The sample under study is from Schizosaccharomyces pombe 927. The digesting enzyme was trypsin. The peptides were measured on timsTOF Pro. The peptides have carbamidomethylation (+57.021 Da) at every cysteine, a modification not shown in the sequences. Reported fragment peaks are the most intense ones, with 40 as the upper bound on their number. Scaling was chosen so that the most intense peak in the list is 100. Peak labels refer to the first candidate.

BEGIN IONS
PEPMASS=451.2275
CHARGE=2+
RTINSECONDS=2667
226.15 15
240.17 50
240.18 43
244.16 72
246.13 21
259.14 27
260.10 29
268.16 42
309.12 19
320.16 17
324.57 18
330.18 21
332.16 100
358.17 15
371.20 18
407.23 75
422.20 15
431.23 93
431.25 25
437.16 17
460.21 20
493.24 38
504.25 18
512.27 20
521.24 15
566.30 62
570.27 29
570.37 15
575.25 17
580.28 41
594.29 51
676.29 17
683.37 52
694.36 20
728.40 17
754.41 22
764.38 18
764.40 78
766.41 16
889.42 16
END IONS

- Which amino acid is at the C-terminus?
  Lysine [K].

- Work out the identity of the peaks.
  244.16 = y2, 407.23 = y3, 683.37 = y5, 754.41 = y6, 332.16 = b3, 226.15 = y2-18, 268.16 = b3-64, 431.23 = b4-64, 594.29 = b5-64

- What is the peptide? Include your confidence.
  M[+15.9949]ALYYPK (99%)

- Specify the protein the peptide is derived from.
  Uncharacterized dipeptidase C3A11.10c (SPAC3A11.10c, O14124), residues 148 to 154.

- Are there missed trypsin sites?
  No site was missed.

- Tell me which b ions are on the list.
  b3.